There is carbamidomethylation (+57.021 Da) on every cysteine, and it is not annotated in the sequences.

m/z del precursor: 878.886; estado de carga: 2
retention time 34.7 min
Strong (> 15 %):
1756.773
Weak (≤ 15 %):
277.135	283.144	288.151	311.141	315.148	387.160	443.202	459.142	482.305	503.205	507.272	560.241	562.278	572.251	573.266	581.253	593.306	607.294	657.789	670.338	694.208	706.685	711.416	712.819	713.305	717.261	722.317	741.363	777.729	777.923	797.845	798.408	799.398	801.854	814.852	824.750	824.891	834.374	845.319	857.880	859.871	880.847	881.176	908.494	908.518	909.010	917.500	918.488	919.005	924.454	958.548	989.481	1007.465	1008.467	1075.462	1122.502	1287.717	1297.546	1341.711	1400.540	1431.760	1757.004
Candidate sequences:
- GAWQFCEHAYFQGR - 0.99
Molecular formula: C80H105N23O21S | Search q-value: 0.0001 | Protein match: Beta/gamma crystallin family protein (CCNA_01075, A0A0H3C5H4) | Location: 99-112 | Measured neutral mass: 1755.757 Da | Stretches of unproven order: G1-A2, F5-C6, E7-H8, F11-R14
Peak annotations:
m/z 315.148: b3
m/z 443.202: b4
m/z 507.272: y4
m/z 572.251: b5-H2O
m/z 657.789: y10^2
m/z 670.338: y5
m/z 712.819: y11-H2O^2
m/z 713.305: y11-NH3^2
m/z 741.363: y6
m/z 814.852: y12^2
m/z 1007.465: y8
m/z 1297.546: y10-NH3
m/z 1756.773: prec

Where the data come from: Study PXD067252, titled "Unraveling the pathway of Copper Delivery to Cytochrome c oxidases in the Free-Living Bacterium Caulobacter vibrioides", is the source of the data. Sample from Caulobacter vibrioides NA1000. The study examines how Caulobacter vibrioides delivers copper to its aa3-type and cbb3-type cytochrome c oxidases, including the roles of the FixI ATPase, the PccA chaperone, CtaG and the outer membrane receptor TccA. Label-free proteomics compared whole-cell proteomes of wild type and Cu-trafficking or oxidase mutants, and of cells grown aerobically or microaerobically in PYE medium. Sample details: strain: NA1000; material: whole cells. Digestion was done with trypsin. Instrument: timsTOF Pro.